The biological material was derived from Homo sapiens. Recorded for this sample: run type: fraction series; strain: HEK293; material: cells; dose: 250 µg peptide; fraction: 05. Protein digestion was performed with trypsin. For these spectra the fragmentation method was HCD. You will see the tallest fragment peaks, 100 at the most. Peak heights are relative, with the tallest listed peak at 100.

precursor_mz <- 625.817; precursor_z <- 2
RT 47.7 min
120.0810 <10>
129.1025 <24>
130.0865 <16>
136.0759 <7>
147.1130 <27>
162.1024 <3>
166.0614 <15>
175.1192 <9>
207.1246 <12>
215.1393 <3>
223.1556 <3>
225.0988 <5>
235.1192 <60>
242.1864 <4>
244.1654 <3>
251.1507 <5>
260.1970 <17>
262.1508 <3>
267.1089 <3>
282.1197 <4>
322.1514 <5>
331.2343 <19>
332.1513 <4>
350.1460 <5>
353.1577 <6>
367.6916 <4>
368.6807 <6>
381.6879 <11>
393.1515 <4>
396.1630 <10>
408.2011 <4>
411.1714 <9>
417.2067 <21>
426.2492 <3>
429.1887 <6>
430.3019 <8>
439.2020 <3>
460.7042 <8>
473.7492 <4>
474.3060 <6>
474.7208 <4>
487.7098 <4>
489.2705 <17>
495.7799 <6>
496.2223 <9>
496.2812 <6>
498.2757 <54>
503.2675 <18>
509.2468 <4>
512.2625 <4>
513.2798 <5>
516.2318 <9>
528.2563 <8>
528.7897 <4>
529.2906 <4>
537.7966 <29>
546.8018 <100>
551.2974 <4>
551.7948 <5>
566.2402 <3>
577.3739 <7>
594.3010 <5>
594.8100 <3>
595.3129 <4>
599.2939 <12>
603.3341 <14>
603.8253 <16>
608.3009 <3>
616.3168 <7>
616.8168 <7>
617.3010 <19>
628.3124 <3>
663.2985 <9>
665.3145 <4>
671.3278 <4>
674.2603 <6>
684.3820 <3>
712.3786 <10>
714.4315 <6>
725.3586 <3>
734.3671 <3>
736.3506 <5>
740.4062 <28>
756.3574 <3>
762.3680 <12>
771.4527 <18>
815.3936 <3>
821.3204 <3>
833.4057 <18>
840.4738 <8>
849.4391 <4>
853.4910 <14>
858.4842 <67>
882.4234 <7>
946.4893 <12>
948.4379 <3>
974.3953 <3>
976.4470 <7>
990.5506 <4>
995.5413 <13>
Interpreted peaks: y1 +K = 147.11; y2 +L = 260.20; y3 +A = 331.23; y4 +V = 430.30; y5 +F = 577.37; y6 +H = 714.43; y7 +G = 771.45; y8 +S = 858.48; y9 +H = 995.54; y9 2+ = 498.28; y10 2+ +P = 546.80; b3 +(carb)-DPH = 393.15; b6 +SGH = 674.26; b7 2+ +F = 411.17; b8 2+ +V = 460.70; b9 2+ +A = 496.22; y1-H2O = 129.10; y1-NH3 = 130.09; y2-H2O = 242.19; y8-H2O = 840.47; y9-H2O 2+ = 489.27; y10-H2O 2+ = 537.80; parent-H2O 2+ = 616.82; parent-NH3 2+ = 617.30; internal PH-CO = 207.12; internal HS = 225.10; internal PH = 235.12; internal HSG = 282.12; internal PHS = 322.15; internal SGHF = 429.19; internal PHSGH = 516.23; internal PHSGHF = 663.30; F immonium = 120.08
Leading candidate: (carb)-DPHSGHFVALK [secure, 99%]
Mods: carbamylation on the N-terminus | Monoisotopic mass: 1249.6204 Da | Explained intensity: 59% | From protein: Cyclin-dependent kinase 4 (CDK4, P11802) | Position in protein: 25-35 | Organism: Homo sapiens | Neutral mass: 1249.619 Da